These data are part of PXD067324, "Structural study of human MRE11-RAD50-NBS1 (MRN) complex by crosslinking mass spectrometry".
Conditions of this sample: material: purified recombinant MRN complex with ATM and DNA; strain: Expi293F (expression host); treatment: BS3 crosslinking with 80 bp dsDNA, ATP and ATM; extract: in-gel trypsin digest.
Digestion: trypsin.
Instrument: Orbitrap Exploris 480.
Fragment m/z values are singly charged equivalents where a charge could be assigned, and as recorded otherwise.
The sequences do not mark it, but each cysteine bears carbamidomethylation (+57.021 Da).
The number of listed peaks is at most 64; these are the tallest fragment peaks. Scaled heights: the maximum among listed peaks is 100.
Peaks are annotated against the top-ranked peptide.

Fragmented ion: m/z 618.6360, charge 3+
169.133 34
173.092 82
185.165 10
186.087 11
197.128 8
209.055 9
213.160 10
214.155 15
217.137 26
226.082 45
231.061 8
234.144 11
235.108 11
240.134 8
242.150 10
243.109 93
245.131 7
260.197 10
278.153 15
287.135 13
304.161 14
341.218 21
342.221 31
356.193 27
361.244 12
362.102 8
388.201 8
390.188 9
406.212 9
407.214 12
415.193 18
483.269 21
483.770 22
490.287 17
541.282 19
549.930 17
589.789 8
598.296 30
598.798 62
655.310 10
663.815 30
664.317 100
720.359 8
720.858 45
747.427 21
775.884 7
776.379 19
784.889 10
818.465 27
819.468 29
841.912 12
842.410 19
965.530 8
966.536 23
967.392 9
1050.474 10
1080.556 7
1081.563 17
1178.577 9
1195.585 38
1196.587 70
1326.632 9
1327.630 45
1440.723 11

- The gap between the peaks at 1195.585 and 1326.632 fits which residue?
  gap=131.047; residue=methionine (M); residue mass=131.040

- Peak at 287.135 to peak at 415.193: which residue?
  Delta = 128.058; match: glutamine (Q) (residue mass 128.059).

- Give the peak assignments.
  - y2, 260.197
- y3, 361.244
- y4, 490.287
- y6, 747.427
- y7, 818.465
- y8, 965.530
- y8++, 483.269
- y9, 1080.556
- y10, 1195.585
- y10++, 598.296
- y11, 1326.632
- y11++, 663.815
- y12++, 720.359
- b2, 173.092
- b3, 287.135
- b4, 415.193
- y10-NH3++, 589.789
- internal NQL, 356.193
- internal MN(+0.98)D, 362.102
- y8++ isotope, 483.770

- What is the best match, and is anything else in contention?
  #1 TANQLMN(+0.98)DFAEKETLK | 98%

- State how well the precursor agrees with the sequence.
  Against the calculated m/z of 618.6365, the error is -0.8 ppm.